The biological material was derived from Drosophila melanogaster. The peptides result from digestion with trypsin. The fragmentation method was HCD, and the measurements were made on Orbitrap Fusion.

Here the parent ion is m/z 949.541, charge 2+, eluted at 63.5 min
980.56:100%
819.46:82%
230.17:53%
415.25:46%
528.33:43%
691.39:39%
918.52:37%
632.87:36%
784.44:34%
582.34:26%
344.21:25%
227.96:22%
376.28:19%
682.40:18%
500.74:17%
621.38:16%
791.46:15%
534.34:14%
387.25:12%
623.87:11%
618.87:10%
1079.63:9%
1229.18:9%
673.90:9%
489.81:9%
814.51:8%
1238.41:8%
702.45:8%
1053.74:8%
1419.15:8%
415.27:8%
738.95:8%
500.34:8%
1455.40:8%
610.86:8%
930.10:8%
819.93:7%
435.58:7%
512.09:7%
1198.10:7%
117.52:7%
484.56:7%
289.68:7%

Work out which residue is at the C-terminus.
The residue is lysine (K).

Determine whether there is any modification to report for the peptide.
Yes, the peptide bears a TMT 6/10/11-plex tag on the N-terminus and a TMT 6/10/11-plex tag on K13.

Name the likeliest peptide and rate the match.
{"(tmt)-NAIYQVPVYSGTK(tmt)": "high"}

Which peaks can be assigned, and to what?
376.28 -> y1 | 534.34 -> y3 | 621.38 -> y4 | 784.44 -> y5 | 980.56 -> y7 | 1079.63 -> y8 | 344.21 -> b1 | 415.25 -> b2 | 528.33 -> b3 | 691.39 -> b4 | 819.46 -> b5 | 918.52 -> b6 | 387.25 -> a2 | 500.34 -> a3 | 791.46 -> a5 | 230.17 -> intact tag